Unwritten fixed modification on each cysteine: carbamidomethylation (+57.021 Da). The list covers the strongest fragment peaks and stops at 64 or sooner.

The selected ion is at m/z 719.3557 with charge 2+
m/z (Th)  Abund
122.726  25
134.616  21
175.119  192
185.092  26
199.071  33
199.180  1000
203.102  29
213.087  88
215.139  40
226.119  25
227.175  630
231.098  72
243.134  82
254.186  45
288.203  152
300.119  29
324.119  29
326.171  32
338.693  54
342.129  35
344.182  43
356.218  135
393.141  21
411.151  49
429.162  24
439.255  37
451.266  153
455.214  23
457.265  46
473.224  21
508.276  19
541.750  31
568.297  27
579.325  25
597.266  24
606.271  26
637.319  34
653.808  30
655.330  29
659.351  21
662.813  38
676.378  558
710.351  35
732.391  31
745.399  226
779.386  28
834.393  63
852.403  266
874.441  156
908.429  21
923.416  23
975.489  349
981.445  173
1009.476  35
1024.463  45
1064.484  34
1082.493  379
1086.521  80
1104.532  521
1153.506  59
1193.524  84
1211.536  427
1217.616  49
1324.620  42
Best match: LEIQQM[+15.9949]FDELR
Posterior probability: 0.95
Runners-up: none in contention
Calculated monoisotopic mass: 1436.6970 Da
Mass error: -0.1 ppm
Matched intensity: 17%
Bonds covered: 5 of 10
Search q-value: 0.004
Measured neutral mass: 1436.697 Da
Ions assigned:
* 175.12 = y1
* 215.14 = a2
* 243.13 = b2
* 288.20 = y2
* 356.22 = b3
* 541.75 = y8++
* 653.81 = y10-H2O++
* 662.81 = y10++
* 710.35 = prec-H2O++
* 1064.48 = y8-H2O
* 1082.49 = y8
* 1324.62 = y10

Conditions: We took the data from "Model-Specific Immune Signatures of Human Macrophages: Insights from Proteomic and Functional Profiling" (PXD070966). The sample was prepared from Homo sapiens. Experimental condition: material: PBMC-derived macrophages; treatment: IFN-gamma; dose: 10 ng/mL; time: 48 h; medium: RPMI-1640 with 5% human serum and M-CSF. Protease: trypsin. Mass spectrometer: Orbitrap Exploris 480. Fragmentation method: HCD.